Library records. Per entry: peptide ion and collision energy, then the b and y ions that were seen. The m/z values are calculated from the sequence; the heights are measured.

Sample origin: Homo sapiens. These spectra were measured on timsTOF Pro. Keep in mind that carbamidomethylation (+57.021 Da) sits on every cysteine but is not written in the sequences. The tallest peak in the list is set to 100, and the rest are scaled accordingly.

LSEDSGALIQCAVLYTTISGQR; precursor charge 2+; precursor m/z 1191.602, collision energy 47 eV
m=560.315;h=71 (y5)
m=589.246;h=78 (b6)
m=773.368;h=87 (b8)
m=925.474;h=97 (y8)
m=1014.510;h=69 (b10)
m=1038.558;h=92 (y9)
m=1344.646;h=100 (b13)
m=1368.694;h=75 (y12)

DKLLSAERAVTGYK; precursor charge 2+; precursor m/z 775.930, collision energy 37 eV
m=367.198;h=78 (y3)
m=468.245;h=18 (y4)
m=567.314;h=59 (y5)
m=638.351;h=80 (y6)
m=794.452;h=26 (y7)
m=913.510;h=100 (b8)
m=984.547;h=63 (b9)
m=1241.685;h=28 (b12)

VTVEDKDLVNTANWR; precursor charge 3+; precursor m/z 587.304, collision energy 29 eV
m=381.188;h=63 (y6++)
m=475.241;h=99 (y3)
m=546.278;h=31 (y4)
m=608.825;h=73 (y10++)
m=647.326;h=47 (y5)
m=666.339;h=55 (y11++)
m=672.356;h=46 (b6)
m=700.357;h=36 (b13++)
m=730.860;h=99 (y12++)
m=761.369;h=62 (y6)
m=780.394;h=80 (y13++)
m=787.383;h=44 (b7)
m=830.918;h=100 (y14++)
m=860.437;h=58 (y7)
m=900.467;h=38 (b8)
m=973.521;h=6 (y8)
m=1088.548;h=69 (y9)

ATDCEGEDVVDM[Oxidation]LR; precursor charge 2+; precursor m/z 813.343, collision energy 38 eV
m=288.203;h=57 (y2)
m=435.238;h=48 (y3)
m=448.150;h=59 (b4)
m=550.265;h=100 (y4)
m=577.192;h=6 (b5)
m=649.334;h=42 (y5)
m=748.402;h=38 (y6)
m=763.256;h=48 (b7)
m=863.429;h=21 (y7)
m=878.283;h=65 (b8)
m=977.352;h=29 (b9)
m=992.472;h=87 (y8)
m=1049.493;h=67 (y9)
m=1178.536;h=37 (y10)

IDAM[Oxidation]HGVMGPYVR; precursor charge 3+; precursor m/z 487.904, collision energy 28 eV
m=437.251;h=50 (y3)
m=534.303;h=65 (y4)
m=591.325;h=61 (y5)
m=674.810;h=57 (y12++)
m=722.365;h=100 (y6)
m=740.340;h=31 (b7)
m=821.434;h=45 (y7)
m=878.455;h=44 (y8)
m=1015.514;h=37 (y9)

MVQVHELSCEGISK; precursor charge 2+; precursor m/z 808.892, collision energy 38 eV
m=234.145;h=100 (y2)
m=359.175;h=83 (b3)
m=404.250;h=80 (y4)
m=595.302;h=68 (b5)
m=693.324;h=58 (y6)
m=724.345;h=81 (b6)
m=780.356;h=70 (y7)
m=837.429;h=62 (b7)
m=893.440;h=50 (y8)
m=1022.482;h=72 (y9)
m=1159.541;h=35 (y10)
m=1258.610;h=52 (y11)
m=1383.640;h=20 (b12)
m=1470.672;h=28 (b13)

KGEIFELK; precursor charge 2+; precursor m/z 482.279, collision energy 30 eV
m=260.197;h=18 (y2)
m=315.166;h=12 (b3)
m=389.239;h=18 (y3)
m=428.250;h=47 (b4)
m=536.308;h=30 (y4)
m=575.319;h=23 (b5)
m=649.392;h=37 (y5)
m=704.361;h=21 (b6)
m=778.435;h=20 (y6)
m=817.445;h=5 (b7)
m=835.456;h=100 (y7)

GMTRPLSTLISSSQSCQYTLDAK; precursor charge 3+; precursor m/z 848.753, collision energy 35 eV
m=218.150;h=60 (y2)
m=333.177;h=53 (y3)
m=446.261;h=34 (y4)
m=479.263;h=67 (b9++)
m=535.805;h=56 (b10++)
m=543.271;h=13 (b5)
m=547.309;h=41 (y5)
m=579.321;h=63 (b11++)
m=622.837;h=52 (b12++)
m=650.796;h=57 (y11++)
m=656.355;h=55 (b6)
m=694.312;h=75 (y12++)
m=710.372;h=35 (y6)
m=730.382;h=65 (b14++)
m=737.828;h=75 (y13++)
m=773.898;h=71 (b15++)
m=838.430;h=63 (y7)
m=844.435;h=47 (b8)
m=850.912;h=89 (y15++)
m=957.519;h=30 (b9)
m=998.461;h=42 (y8)
m=999.475;h=63 (b18++)
m=1001.494;h=38 (y18++)
m=1070.603;h=35 (b10)
m=1085.493;h=100 (y9)
m=1157.635;h=46 (b11)
m=1164.054;h=42 (b21++)
m=1178.594;h=49 (y21++)
m=1213.552;h=24 (y10)
m=1244.667;h=56 (b12)
m=1300.584;h=42 (y11)